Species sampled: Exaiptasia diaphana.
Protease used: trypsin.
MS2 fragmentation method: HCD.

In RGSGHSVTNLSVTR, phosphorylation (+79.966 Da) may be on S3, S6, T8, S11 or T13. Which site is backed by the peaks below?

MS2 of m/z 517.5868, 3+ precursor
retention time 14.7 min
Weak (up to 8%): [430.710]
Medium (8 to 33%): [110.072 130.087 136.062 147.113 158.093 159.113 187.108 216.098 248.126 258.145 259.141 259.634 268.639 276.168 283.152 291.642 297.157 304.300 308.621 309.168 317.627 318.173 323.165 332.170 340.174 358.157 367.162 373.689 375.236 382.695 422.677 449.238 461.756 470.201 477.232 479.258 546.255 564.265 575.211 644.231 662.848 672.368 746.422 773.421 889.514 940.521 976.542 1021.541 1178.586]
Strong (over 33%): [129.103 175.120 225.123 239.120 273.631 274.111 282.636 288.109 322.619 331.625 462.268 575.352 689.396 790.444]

The peptide is RGS(ph)GHSVTNLSVTR; the site is S3. S3, not S6, is consistent with b5++ at 288.109, b5+ at 575.211 and y9+ at 976.542. Agreement with b5++ at 288.109, b6++ at 331.625 and y7+ at 790.444 is found for S3 but not for T8. Checked against y4+ at 462.268, y6+ at 689.396 and y7+ at 790.444: S3 fits, no fit for S11.

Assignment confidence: almost certain
Fragment annotation:
  110.072 Imm-H
  158.093 y1-NH3+
  159.113 SV-CO internal
  175.120 y1+
  187.108 SV internal
  216.098 TN internal
  239.120 b5-H3PO4++
  259.141 y2-NH3+
  276.168 y2+
  282.636 b6-H3PO4++
  283.152 b3-H3PO4+
  288.109 b5++
  322.619 b6-H2O++
  331.625 b6++
  332.170 b7-H3PO4++
  340.174 b4-H3PO4+
  375.236 y3+
  382.695 b8-H3PO4++
  422.677 b8-H2O++
  462.268 y4+
  477.232 b5-H3PO4+
  564.265 b6-H3PO4+
  575.211 b5+
  575.352 y5+
  644.231 b6-H2O+
  672.368 y6-NH3+
  689.396 y6+
  773.421 y7-NH3+
  790.444 y7+
  889.514 y8+
  976.542 y9+